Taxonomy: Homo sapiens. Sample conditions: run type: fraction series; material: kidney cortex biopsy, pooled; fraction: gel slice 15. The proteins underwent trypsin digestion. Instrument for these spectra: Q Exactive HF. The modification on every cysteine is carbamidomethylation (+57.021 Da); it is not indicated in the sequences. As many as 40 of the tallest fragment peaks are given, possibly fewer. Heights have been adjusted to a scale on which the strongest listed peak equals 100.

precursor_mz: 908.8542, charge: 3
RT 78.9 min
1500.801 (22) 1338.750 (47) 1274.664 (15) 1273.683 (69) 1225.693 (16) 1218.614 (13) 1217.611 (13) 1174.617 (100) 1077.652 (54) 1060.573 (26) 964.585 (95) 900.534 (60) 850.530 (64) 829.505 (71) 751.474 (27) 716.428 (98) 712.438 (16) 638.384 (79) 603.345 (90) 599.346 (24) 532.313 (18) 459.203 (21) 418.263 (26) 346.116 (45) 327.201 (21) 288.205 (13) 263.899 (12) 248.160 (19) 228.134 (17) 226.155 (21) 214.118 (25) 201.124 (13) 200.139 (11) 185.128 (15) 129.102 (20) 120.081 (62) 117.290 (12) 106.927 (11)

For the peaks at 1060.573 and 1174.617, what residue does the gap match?
Observed difference: 114.044. Matching residue: asparagine (N). Residue mass: 114.043.

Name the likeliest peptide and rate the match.
- PKVEAILVNIFGGIVNCAIIANGITK: 99%

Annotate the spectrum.
ion	m/z
F immonium	120.08
y(1)-H2O	129.10
int(AI)	185.13
int(NI-CO)	200.14
y(4)-NH3++	201.12
int(VN)	214.12
b(2)	226.16
int(NI)	228.13
y(2)	248.16
int(LVN)	327.20
int(NCA)	346.12
y(4)	418.26
y(5)	532.31
y(6)	603.35
b(6)	638.38
y(7)	716.43
b(7)	751.47
y(8)	829.51
b(8)	850.53
y(9)	900.53
b(9)	964.59
y(10)	1060.57
b(10)	1077.65
y(11)	1174.62
y(12)	1273.68
b(13)	1338.75
y(15)	1500.80

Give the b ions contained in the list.
b2, b6, b7, b8, b9, b10 and b13.

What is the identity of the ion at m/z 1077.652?
The identity of the m/z 1077.652 peak is b(10): the first 10 residues (PKVEAILVNI), charge 1+.